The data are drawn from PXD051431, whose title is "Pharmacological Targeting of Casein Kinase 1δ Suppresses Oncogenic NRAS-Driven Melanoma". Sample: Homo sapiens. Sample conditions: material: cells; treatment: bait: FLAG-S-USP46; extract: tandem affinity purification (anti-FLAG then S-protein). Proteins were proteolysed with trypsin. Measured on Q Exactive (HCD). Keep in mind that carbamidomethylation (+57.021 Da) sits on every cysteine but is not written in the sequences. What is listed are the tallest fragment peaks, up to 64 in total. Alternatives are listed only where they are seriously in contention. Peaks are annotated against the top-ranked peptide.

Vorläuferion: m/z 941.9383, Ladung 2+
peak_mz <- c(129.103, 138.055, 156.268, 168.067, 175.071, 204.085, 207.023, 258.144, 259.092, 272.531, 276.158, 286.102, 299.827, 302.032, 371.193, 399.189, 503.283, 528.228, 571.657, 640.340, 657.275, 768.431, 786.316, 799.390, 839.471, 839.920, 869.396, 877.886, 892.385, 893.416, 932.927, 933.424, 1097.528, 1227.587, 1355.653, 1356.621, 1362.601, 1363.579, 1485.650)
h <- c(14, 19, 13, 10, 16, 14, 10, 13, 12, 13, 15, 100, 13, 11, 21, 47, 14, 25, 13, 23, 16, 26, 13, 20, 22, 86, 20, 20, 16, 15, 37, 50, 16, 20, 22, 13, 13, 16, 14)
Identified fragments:
276.16,y2
503.28,y4
640.34,y5
768.43,y6
839.47,y7
1355.65,y11
799.39,y13++
286.10,b2
399.19,b3
528.23,b4
657.28,b5
786.32,b6
129.10,y1-H2O
258.14,y2-H2O
1362.60,b11-H2O
1363.58,b11-NH3
371.19,a3
932.93,precursor-H2O++
933.42,precursor-NH3++
259.09,internal-EE
Ranking:
- (+27.99)-EQLEEEEEAKHNLEK (good)
PTMs: formylation on the N-terminus; Theoretical neutral mass: 1881.8592 Da; Matched intensity: 60%; Backbone bonds with an ion: 10 of 14; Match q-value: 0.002; Protein: Myosin-9 (MYH9, P35579); Residues: 1343-1357; Organism: Homo sapiens; Neutral mass: 1881.862 Da